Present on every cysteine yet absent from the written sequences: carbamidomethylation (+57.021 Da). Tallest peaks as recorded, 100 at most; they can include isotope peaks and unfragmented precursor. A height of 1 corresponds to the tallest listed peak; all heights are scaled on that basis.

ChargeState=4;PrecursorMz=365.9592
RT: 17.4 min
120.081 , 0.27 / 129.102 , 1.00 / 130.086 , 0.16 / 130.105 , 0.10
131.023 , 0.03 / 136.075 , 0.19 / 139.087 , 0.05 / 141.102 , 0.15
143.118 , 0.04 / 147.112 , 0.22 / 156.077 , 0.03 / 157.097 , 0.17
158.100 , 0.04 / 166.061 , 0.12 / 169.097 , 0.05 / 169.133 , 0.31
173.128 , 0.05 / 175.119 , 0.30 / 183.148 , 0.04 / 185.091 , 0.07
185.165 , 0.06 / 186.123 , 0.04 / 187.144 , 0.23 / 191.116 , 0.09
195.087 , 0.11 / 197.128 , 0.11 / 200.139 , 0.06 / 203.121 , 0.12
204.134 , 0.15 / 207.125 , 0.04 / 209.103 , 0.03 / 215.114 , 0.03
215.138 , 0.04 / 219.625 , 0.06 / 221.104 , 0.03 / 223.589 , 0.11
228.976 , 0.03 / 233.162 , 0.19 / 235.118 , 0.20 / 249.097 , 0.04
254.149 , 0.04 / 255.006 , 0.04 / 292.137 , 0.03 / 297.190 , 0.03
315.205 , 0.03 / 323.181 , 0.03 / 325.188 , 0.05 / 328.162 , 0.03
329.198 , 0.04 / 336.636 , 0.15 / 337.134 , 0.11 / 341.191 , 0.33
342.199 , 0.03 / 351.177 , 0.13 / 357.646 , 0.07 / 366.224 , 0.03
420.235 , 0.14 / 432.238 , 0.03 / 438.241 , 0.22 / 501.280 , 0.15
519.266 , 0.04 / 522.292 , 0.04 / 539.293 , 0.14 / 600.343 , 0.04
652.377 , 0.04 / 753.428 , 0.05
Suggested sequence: SPAKPVQTITPHGK
Confidence in the match: 0.99
Next best: -
Modifications: none; Calculated monoisotopic mass: 1459.8147 Da; Mass error: -4.8 ppm; Matched intensity: 43%; Bond coverage: 8 of 13; Source protein: Syntaxin-binding protein 5 (Stxbp5, Q8K400); Protein positions: 269-282
Peak identities: 129.102 [y1-H2O] | 130.086 [y1-NH3] | 130.105 [y1-H2O 13C] | 147.112 [y1] | 157.097 [a2] | 158.100 [a2 13C] | 185.091 [b2] | 186.123 [y2-H2O] | 204.134 [y2] | 219.625 [y4++] | 292.137 [int(PHG)] | 297.190 [int(PAK)] | 323.181 [y3-H2O] | 325.188 [int(PVQ)] | 341.191 [y3] | 420.235 [y4-H2O] | 432.238 [y8-H2O++] | 438.241 [y4] | 539.293 [y5] | 652.377 [y6] | 753.428 [y7]

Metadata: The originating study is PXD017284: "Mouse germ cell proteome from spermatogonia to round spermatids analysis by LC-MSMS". Taxonomy: Mus musculus. Experimental condition: material: male germ cells; fraction: fraction 5. The protease used was trypsin. Spectra were acquired by HCD fragmentation; the instrument was Q Exactive HF.